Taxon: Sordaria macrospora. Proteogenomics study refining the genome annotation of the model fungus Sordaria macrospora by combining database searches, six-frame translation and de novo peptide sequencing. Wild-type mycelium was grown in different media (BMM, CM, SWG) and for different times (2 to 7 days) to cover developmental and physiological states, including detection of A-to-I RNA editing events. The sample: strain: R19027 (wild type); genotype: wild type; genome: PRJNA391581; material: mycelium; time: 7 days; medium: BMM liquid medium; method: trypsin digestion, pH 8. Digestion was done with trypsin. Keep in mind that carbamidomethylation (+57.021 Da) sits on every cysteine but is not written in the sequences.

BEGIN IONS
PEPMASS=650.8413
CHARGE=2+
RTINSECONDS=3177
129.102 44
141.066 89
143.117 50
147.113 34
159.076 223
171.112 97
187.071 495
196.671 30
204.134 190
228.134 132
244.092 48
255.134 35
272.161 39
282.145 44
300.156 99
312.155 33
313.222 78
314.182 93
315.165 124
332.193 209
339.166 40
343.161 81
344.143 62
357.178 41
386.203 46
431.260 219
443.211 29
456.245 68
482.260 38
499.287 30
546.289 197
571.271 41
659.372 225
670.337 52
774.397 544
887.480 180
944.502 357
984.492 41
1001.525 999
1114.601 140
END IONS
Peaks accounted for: y1 +K (147.113), y2 +G (204.134), y3 +Q (332.193), y4 +V (431.260), y5 +D (546.289), y6 +L (659.372), y7 +D (774.397), y8 +L (887.480), y9 +G (944.502), y10 +G (1001.525), y11 +L (1114.601), b2 +GE (187.071), b3 +L (300.156), b4 +G (357.178), y1-18 (129.102), y3-18 (314.182), y3-17 (315.165), y10-17 (984.492), b3-18 (282.145), b4-18 (339.166), a2 (159.076), a3 (272.161), internal LG-28 (143.117), internal LG (171.112), internal VQ (228.134), internal DVQ (343.161), internal DLD (344.143), internal DLDV (443.211), internal LDVQ (456.245)
Matches:
#1 GELGGLDLDVQGK (secure, 99%)
Elemental formula: C55H93N15O21; Calculated mass: 1299.6670 Da; Error: +0.8 ppm; Cleavages seen: 11 of 12; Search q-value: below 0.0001; Protein match: glucan endo-1,3-beta-D-glucosidase (SMACR_03868, A0A8S8ZQ42); Protein positions: 416-428; Neutral mass: 1299.668 Da; Stretches of unproven order: G1-E2